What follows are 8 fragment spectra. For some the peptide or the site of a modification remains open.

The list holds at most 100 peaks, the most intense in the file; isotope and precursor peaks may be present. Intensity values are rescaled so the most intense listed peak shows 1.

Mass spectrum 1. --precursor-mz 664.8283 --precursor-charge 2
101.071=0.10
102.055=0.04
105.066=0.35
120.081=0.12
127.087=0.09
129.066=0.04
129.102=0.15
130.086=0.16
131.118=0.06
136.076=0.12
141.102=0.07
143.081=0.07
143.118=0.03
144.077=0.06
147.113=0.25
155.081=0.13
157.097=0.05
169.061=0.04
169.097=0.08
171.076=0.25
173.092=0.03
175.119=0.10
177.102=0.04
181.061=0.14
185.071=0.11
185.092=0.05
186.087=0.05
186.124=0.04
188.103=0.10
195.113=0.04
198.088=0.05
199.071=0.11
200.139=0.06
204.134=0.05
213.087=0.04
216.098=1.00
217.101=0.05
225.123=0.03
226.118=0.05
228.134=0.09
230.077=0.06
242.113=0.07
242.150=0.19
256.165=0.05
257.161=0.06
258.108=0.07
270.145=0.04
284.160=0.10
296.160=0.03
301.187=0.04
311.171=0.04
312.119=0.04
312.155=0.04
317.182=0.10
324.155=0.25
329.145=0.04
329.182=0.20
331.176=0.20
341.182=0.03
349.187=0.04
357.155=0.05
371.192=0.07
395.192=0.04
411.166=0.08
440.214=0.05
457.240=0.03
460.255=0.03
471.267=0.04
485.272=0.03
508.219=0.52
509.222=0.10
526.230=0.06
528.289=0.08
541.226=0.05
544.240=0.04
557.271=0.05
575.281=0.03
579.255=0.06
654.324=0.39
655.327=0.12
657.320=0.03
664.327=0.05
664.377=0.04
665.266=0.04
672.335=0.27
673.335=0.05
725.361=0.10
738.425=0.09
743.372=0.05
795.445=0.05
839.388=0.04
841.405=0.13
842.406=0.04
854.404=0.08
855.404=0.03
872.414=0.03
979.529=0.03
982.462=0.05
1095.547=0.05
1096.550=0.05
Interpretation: SQLQEAPPEW(ox)K
Posterior probability: 0.75
Alternative assignments: anything else (0.25)
Measured neutral mass: 1327.642 Da
Fragment annotation: b2 (216.098); y5-18 (654.324); y5 (672.335); int. PPE (324.155); y1 (147.113); b3 (329.182); y2-18 (331.176); y1-17 (130.086); y1-18 (129.102); y5-18+i (655.327); b2-17 (199.071); y6-18 (725.361); imm Q (101.071); a2 (188.103); y7-18 (854.404); int. LQE (371.192); int. PPEW(ox) (526.230); y5+i (673.335); y6 (743.372); y9-18 (1095.547); b2-18 (198.088); y9-18+i (1096.550); y8-18 (982.462); b4-17 (440.214); y4-18 (557.271); b2+i (217.101); int. EAPP (395.192); a3 (301.187); y2 (349.187); b3-18 (311.171); int. QEA (329.145); imm E (102.055); b3-17 (312.155); y7-18+i (855.404); b6 (657.320); y4 (575.281); b4 (457.240); y7 (872.414)

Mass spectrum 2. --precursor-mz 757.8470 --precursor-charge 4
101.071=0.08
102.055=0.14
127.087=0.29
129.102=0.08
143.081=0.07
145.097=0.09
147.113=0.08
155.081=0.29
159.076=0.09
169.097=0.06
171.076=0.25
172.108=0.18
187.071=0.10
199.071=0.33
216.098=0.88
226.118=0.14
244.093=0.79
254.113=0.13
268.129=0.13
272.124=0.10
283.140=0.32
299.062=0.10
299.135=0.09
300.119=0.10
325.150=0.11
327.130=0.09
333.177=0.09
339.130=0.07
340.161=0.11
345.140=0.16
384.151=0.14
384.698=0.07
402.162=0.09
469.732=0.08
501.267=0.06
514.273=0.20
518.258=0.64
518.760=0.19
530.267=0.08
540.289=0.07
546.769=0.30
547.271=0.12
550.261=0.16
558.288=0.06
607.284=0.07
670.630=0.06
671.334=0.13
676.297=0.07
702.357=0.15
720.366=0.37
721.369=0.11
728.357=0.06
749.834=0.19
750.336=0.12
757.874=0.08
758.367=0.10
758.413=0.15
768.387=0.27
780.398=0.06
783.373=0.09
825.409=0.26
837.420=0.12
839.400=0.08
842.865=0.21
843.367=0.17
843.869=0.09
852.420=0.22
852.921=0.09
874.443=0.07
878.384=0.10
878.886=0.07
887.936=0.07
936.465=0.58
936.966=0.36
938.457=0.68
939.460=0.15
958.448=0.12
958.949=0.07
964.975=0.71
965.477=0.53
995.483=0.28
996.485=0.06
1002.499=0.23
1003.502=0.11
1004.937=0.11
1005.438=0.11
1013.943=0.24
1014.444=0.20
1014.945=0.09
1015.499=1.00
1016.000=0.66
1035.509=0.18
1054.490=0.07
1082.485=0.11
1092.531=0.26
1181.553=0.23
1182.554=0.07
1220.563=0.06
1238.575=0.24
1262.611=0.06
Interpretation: GPP(ox)GPQGLPGQP(ox)GTAGEP(ox)GRDGNP(ox)GSDGQPGR
Posterior probability: 0.35
Alternative assignments: anything else (0.65)
Measured neutral mass: 3027.359 Da
Fragment annotation: b8 (720.366); int. GPQ (283.140); a2 (127.087); b2 (155.081); y21(2+) (1013.943); b11 (1002.499); y17(2+) (842.865); y21(2+)+i (1014.444); y5 (514.273); y15(2+) (749.834); y17(2+)+i (843.367); b6 (550.261); b8-18 (702.357); imm E (102.055); int. P(ox)GT-18 (254.113); b3 (268.129); y15(2+)+i (750.336); int. GPQG (340.161); b4 (325.150); b8+i (721.369); y21-18(2+)+i (1005.438); y21-18(2+) (1004.937); b11+i (1003.502); y18(2+) (878.384); int. GEP(ox) (300.119); int. P(ox)GT (272.124); int. GQP(ox) (299.135); y21(2+)+2i (1014.945); y17(2+)+2i (843.869); imm Q (101.071); y21(3+) (676.297); y18(2+)+i (878.886); b10 (874.443); b7 (607.284)

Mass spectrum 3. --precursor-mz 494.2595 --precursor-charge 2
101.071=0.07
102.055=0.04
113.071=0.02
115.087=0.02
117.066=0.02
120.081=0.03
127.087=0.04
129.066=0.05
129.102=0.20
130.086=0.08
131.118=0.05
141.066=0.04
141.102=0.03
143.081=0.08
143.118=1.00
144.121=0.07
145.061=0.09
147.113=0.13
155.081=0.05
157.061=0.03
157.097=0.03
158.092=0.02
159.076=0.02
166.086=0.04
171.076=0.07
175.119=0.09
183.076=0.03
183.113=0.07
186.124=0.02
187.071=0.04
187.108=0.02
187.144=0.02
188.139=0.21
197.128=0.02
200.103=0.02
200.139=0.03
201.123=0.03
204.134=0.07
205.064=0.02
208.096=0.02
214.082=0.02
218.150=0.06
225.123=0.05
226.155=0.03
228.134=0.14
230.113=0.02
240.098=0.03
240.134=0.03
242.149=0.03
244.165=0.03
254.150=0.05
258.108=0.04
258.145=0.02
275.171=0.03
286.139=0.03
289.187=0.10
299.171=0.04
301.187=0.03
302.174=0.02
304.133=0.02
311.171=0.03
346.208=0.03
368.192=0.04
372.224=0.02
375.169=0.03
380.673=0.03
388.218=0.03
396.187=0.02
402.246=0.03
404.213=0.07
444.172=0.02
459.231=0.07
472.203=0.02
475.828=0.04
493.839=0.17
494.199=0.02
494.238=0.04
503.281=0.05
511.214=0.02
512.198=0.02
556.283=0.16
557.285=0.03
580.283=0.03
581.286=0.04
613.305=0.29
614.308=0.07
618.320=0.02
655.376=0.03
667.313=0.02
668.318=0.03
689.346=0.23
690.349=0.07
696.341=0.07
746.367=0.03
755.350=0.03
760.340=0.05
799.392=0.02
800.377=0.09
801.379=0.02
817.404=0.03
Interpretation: (cam)-LQGEVDAAK
Posterior probability: 0.75
Alternative assignments: anything else (0.25)
Measured neutral mass: 986.504 Da
Fragment annotation: a1 (143.118); y7 (689.346); y1-18 (129.102); y1 (147.113); y3 (289.187); y8-17 (800.377); y1-17 (130.086); imm Q (101.071); y7+i (690.349); a1+i (144.121); y4 (404.213); y2 (218.150); y5 (503.281); imm E (102.055); int. DAA (258.108); b2 (299.171); y8 (817.404); y2-17 (201.123); int. GEV (286.139); y2-18 (200.139); y8-17+i (801.379); y8-18 (799.392)

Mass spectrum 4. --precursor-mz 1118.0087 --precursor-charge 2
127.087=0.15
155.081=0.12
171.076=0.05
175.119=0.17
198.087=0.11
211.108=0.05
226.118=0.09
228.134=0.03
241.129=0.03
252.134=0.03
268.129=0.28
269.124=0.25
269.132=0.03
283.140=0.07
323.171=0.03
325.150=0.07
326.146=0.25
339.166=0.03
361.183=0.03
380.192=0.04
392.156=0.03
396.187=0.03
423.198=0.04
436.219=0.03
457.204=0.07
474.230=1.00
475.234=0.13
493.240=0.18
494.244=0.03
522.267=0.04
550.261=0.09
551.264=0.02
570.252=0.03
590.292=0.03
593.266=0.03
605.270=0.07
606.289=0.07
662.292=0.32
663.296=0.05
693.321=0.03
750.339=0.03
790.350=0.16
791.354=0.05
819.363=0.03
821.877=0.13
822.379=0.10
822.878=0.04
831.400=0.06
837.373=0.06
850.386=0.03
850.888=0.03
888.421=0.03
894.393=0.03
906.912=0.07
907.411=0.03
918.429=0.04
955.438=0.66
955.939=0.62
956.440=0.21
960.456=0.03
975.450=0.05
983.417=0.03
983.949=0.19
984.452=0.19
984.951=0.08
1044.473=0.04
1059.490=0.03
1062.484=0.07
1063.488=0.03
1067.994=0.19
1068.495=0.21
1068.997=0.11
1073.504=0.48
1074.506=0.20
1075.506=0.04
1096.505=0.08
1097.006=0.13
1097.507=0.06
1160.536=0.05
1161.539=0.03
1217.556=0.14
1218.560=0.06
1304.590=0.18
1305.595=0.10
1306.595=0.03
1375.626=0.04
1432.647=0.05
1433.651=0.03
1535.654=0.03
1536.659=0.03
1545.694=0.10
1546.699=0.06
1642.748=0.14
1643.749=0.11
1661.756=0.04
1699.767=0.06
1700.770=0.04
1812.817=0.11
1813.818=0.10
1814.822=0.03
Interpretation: GAAGPDGPP(ox)GAQGP(ox)P(ox)GLQGMP(ox)GER
Posterior probability: 0.30
Alternative assignments: anything else (0.70)
Measured neutral mass: 2234.003 Da
Fragment annotation: y4 (474.230); y10 (1073.504); y6 (662.292); int. GPP(ox) (268.129); y10+i (1074.506); y1 (175.119); y7 (790.350); y4+i (475.234); int. AGP (226.118); int. GPP(ox)G (325.150); y4-17 (457.204); y5 (605.270); y7+i (791.354); y6+i (663.296); y10+2i (1075.506); y3 (361.183); int. GPP(ox)+i (269.132); y9 (960.456); int. PP(ox)GA (339.166)

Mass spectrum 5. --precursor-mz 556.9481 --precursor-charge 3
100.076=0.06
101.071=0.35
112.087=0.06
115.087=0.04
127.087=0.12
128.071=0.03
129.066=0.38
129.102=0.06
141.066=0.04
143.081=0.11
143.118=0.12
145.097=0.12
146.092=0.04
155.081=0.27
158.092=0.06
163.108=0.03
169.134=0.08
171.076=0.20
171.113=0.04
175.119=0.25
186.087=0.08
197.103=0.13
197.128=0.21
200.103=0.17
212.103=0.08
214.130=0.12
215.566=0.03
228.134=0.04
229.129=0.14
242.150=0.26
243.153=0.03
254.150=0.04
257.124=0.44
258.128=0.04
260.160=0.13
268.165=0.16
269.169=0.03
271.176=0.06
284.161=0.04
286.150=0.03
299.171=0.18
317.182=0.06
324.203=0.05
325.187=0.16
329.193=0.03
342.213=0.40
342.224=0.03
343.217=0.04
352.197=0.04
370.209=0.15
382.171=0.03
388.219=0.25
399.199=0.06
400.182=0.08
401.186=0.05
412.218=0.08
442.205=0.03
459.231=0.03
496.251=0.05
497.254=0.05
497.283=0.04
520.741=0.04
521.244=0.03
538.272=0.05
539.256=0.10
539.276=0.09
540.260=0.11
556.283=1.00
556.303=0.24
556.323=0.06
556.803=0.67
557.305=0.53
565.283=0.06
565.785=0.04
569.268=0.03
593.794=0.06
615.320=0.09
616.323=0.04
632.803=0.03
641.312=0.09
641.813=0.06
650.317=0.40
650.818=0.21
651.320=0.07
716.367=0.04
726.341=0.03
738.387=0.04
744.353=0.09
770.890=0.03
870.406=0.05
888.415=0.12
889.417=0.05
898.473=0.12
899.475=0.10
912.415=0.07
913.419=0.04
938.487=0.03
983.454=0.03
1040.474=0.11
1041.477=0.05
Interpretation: GAAGLP(ox)GP(ox)KGDRGDAGP(ox)K
Posterior probability: 0.75
Alternative assignments: anything else (0.25)
Measured neutral mass: 1667.822 Da
Fragment annotation: b4 (257.124); y13(2+) (650.317); a5 (342.213); b2 (129.066); a2 (101.071); y2-18 (242.150); y4 (388.219); y13(2+)+i (650.818); y3-18 (299.171); b3 (200.103); b5 (370.209); a4 (229.129); y2 (260.160); y9 (888.415); b14(2+) (641.312); int. P(ox)GP(ox)K (412.218); y13(2+)+2i (651.320); y1-18 (129.102); y11(2+) (565.283); y3 (317.182); y12(2+) (593.794); imm R-17 (112.087); b14(2+)+i (641.813); y9-18 (870.406); y9+i (889.417); a5+i (343.217); y7 (716.367); int. GLP(ox) (284.161); b5-18 (352.197); y11(2+)+i (565.785); b4+i (258.128); y16(2+) (770.890); y2-18+i (243.153); b14-17(2+) (632.803)

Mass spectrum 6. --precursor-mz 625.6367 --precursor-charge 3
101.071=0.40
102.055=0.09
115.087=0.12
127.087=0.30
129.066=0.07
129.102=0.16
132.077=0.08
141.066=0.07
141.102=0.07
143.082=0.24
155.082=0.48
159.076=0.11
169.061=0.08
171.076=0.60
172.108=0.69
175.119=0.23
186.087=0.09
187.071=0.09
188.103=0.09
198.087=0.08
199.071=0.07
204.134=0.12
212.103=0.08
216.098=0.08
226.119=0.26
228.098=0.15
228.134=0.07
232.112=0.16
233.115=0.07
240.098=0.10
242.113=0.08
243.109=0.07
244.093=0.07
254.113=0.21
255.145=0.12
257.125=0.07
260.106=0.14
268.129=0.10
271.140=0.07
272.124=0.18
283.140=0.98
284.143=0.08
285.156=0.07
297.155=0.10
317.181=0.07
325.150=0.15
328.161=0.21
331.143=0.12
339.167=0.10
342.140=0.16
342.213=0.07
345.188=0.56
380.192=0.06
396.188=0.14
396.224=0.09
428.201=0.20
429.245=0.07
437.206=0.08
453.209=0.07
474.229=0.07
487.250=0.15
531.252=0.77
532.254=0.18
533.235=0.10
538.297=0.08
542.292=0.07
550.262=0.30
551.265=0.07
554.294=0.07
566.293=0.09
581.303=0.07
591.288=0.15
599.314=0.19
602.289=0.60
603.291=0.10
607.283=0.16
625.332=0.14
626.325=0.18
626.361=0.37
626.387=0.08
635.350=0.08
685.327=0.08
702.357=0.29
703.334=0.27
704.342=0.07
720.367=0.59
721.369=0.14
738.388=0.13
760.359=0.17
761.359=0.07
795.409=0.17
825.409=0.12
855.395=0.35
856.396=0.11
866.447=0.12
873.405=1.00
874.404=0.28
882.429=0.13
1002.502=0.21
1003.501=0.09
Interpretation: GPP(ox)GPQGLPGQP(ox)GTAGEP(ox)GR
Posterior probability: 0.70
Alternative assignments: anything else (0.30)
Measured neutral mass: 1873.888 Da
Fragment annotation: y9 (873.405); int. GPQ (283.140); y5 (531.252); int. P(ox)G (171.076); y6 (602.289); b8 (720.367); y3 (345.188); b2 (155.082); imm Q (101.071); y9-18 (855.395); a2 (127.087); b6 (550.262); b8-18 (702.357); y9+i (874.404); y7 (703.334); int. PQ (226.119); int. P(ox)G-28 (143.082); y1 (175.119); b11 (1002.502); y3-17 (328.161); int. P(ox)GT-18 (254.113); y9-18(2+) (428.201); int. P(ox)GT (272.124); y5+i (532.254); y8 (760.359); b7 (607.283); b4 (325.150); b8+i (721.369); int. P(ox)GPQ (396.188); int. GT (159.076); y9-18+i (856.396); y6+i (603.291); b6-17 (533.235); b3 (268.129); a4 (297.155); int. PQGL (396.224); b11+i (1003.501); int. GE (187.071); int. P(ox)GPQGL (566.293); int. QG (186.087); imm E (102.055); y9(2+) (437.206); int. GE-18 (169.061); int. QP(ox) (242.113); int. GPQ+i (284.143); y7-18 (685.327); y8+i (761.359); int. GT-18 (141.066); int. AG (129.066); int. P(ox)GPQG (453.209); y4 (474.229); b6+i (551.265); y5-18(2+) (257.125); y7+i (704.342)

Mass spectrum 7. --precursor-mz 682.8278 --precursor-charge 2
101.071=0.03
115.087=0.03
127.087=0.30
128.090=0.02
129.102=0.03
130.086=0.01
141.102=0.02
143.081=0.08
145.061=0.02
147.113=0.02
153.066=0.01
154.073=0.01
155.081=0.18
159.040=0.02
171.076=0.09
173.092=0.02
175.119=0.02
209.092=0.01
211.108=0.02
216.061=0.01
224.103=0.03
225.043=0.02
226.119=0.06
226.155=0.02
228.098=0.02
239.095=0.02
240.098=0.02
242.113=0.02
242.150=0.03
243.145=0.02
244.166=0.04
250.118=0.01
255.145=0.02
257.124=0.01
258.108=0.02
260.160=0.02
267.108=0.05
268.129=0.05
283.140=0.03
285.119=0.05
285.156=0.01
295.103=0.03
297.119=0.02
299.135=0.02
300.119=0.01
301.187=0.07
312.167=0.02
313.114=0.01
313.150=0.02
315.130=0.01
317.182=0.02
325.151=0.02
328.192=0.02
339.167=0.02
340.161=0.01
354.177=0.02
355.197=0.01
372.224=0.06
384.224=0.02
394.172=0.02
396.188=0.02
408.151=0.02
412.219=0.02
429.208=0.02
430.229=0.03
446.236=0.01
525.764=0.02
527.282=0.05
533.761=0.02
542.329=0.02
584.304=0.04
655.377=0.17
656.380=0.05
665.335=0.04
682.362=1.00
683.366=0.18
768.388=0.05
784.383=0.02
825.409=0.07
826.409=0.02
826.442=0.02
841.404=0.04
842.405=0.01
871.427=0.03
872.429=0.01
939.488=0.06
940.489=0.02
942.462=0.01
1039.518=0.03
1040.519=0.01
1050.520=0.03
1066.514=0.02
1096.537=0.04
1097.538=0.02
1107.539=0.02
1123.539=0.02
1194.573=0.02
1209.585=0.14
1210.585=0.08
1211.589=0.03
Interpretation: GP(ox)SGPQGPSGPP(ox)GP(ox)K
Posterior probability: 0.70
Alternative assignments: anything else (0.30)
Measured neutral mass: 1363.641 Da
Fragment annotation: b2 (171.076); a2 (143.081); y9 (825.409); y8 (768.388); y5 (527.282); int. GPP(ox) (268.129); y6 (584.304); int. SGP-18 (224.103); y2-18 (242.150); int. GPQ (283.140); y1-18 (129.102); y4 (430.229); y11 (1050.520); imm Q (101.071); int. SGP (242.113); b3 (258.108); b3-18 (240.098); b5-18 (394.172); y4-18 (412.219); int. GPP(ox)G (325.151); y2 (260.160); b4-18 (297.119); y13 (1194.573); y11(2+) (525.764); int. GPSG (299.135); y9+i (826.409); int. PSGP (339.167); y12 (1107.539); y1 (147.113); y3 (317.182); int. GPQG (340.161); b4 (315.130); b2-18 (153.066); y1-17 (130.086)

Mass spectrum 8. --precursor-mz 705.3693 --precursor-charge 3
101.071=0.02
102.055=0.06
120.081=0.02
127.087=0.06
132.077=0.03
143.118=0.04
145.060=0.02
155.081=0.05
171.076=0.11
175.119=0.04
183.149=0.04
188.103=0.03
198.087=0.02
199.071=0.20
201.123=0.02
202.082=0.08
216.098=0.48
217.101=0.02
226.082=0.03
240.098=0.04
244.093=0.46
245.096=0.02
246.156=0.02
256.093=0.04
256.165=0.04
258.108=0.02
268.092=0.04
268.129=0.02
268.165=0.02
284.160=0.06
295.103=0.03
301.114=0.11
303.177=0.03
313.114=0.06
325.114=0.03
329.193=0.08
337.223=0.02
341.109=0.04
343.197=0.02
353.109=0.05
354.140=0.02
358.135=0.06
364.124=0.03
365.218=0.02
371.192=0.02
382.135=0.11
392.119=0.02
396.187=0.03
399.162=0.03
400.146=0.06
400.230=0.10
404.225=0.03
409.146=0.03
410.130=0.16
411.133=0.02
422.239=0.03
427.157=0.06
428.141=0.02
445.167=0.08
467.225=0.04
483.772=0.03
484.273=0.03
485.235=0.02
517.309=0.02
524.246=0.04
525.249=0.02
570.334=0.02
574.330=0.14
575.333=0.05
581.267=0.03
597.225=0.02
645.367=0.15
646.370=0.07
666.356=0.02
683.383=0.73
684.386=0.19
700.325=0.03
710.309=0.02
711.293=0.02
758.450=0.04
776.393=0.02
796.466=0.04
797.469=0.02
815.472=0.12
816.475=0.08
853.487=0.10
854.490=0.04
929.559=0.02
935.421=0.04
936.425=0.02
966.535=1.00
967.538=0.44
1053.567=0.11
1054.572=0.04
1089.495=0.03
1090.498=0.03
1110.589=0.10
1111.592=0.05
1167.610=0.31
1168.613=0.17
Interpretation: GPP(ox)GAQGPP(ox)GSPGPLGIAGLTGAR
Posterior probability: 0.35
Alternative assignments: anything else (0.65)
Measured neutral mass: 2113.086 Da
Fragment annotation: y7 (645.367); y6 (574.330); y9 (815.472); y9+i (816.475); y7+i (646.370); a2 (127.087); y6+i (575.333); b2 (155.081); b11 (935.421); y8 (758.450); y1 (175.119); b6 (524.246); b13 (1089.495); b5 (396.187); b13+i (1090.498); y4 (404.225); y3 (303.177); b7 (581.267); b11+i (936.425); b6+i (525.249); b3 (268.129); y2 (246.156); imm Q (101.071); y5 (517.309)

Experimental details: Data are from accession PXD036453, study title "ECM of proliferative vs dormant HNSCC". Species listed for the study: Homo sapiens and Mus musculus. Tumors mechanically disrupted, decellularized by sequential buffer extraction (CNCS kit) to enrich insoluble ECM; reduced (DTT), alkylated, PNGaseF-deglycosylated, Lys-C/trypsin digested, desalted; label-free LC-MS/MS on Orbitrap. The peptides come from proteins digested with trypsin. Instrument = LTQ Orbitrap Velos.